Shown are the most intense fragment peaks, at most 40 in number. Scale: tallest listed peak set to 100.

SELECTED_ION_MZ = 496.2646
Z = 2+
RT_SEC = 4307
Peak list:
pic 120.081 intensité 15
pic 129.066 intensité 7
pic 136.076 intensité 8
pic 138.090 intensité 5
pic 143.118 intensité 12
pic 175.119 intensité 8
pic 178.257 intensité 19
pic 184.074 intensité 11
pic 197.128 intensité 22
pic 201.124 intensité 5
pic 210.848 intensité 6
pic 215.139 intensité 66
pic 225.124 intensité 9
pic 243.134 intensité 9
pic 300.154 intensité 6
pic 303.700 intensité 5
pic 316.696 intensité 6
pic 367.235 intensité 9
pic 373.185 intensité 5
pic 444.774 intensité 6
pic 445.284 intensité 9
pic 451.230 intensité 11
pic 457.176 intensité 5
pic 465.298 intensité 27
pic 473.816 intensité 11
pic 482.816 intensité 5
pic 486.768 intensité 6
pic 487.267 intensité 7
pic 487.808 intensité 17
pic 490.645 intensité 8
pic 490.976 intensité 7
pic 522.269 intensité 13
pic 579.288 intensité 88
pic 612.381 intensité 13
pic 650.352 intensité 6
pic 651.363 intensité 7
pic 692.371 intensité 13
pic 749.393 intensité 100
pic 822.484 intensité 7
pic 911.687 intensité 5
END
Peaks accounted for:
- 175.119: y1 +R
- 451.230: y3 +FE
- 522.269: y4 +A
- 579.288: y5 +G
- 692.371: y6 +L
- 749.393: y7 +G
- 243.134: b2 +EI
- 300.154: b3 +G
- 225.124: b2-H2O
- 215.139: a2
- 129.066: int. GA
- 120.081: imm. F
Best candidate: EIGLGAFER
Estimated confidence: 99%
Modified residues: none | Monoisotopic mass: 990.5134 Da | Mass error: +1.2 ppm | Matched intensity: 57% | Backbone bonds with an ion: 6 of 8 | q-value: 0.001 | Neutral mass: 990.515 Da

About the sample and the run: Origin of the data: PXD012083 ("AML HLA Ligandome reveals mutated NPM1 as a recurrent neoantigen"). The origin of the sample is Homo sapiens. The sample: clinical group: acute myeloid leukemia; extract: HLA-bound peptides (immunoprecipitation). Enzyme: none (no digestion step). For these spectra the fragmentation method was HCD.